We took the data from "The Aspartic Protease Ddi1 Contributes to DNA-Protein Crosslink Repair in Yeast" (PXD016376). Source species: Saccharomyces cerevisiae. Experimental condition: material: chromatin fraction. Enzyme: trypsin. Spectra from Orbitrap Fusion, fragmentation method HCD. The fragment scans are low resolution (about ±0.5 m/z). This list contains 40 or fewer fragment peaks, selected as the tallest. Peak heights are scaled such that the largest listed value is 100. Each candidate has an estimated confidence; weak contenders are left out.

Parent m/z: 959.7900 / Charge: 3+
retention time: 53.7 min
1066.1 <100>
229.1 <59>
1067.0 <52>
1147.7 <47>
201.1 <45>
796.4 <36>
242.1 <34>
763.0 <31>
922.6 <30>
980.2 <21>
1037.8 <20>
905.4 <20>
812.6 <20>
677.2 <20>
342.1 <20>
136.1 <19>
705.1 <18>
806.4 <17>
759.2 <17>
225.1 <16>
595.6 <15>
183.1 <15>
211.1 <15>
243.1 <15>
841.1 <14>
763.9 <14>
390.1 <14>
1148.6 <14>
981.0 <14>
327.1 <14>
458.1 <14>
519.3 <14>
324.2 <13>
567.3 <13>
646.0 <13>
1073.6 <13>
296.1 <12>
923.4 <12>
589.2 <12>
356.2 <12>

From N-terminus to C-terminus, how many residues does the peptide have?
A total of 27 residues.

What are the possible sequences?
EVIQNYGDDGYVFSTGGGIVESAESRK
Certainty: high, 99%

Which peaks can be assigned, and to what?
[(1066.1, "y21^2"), (229.1, "b2"), (1147.7, "y22^2"), (201.1, "a2"), (763.0, "y15^2"), (922.6, "y18^2"), (980.2, "y19^2"), (1037.8, "y20^2"), (905.4, "y8"), (812.6, "y16^2"), (677.2, "y6"), (342.1, "b3"), (136.1, "immonium Y"), (806.4, "y7"), (390.1, "y3"), (519.3, "y4"), (324.2, "b3-H2O"), (646.0, "y13^2")]